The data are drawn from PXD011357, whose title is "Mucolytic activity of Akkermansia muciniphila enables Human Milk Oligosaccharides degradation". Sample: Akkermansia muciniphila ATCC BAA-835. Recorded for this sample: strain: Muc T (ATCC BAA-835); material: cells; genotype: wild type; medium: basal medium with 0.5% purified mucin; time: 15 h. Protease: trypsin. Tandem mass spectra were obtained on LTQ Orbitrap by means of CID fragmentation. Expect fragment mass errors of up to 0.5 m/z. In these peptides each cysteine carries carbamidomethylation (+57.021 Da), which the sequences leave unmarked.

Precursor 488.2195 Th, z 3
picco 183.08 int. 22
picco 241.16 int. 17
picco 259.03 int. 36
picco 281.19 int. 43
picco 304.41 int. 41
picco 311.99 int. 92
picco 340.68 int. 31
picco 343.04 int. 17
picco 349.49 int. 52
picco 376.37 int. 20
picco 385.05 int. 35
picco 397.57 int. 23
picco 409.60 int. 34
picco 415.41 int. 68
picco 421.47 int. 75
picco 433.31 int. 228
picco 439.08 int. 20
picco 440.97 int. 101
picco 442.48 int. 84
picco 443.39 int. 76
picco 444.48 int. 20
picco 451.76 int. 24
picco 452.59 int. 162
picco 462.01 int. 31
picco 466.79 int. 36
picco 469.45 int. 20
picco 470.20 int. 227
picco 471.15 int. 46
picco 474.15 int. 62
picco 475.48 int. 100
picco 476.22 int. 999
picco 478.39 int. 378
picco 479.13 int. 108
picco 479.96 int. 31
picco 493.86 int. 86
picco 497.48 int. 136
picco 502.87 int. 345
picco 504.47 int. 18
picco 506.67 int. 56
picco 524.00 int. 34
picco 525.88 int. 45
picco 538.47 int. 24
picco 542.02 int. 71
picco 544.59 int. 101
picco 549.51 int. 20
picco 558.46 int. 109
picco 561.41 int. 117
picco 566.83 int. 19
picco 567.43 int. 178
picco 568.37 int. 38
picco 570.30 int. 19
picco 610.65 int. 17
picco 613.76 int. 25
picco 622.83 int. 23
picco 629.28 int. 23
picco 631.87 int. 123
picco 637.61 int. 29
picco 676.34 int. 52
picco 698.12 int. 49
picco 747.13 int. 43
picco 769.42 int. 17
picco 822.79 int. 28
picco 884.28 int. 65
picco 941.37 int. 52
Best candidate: EAEETRADGAEER
Estimated confidence: 99%
Chemical formula: C56H91N19O27
Calculated monoisotopic mass: 1461.6332 Da
Precursor error: +2.4 ppm
Matched intensity: 30%
Backbone bonds with an ion: 7 of 12
Source protein: ATP-dependent zinc metalloprotease FtsH (ftsH, B2UMY1)
Location: 770-782
Organism: Akkermansia muciniphila
Precursor neutral mass: 1461.637 Da
Order taken from the database: E1-A2, R6-A7, G9-A10, E11-R13
Marked peaks: b2-18 (183.08) | b3-18 (311.99) | y3 (433.31) | b8^2+ (451.76) | y8^2+ (452.59) | y9-18^2+ (493.86) | y9^2+ (502.87) | y10-18^2+ (558.46) | y5 (561.41) | y10^2+ (567.43) | y11^2+ (631.87) | y6 (676.34) | b9-18 (941.37)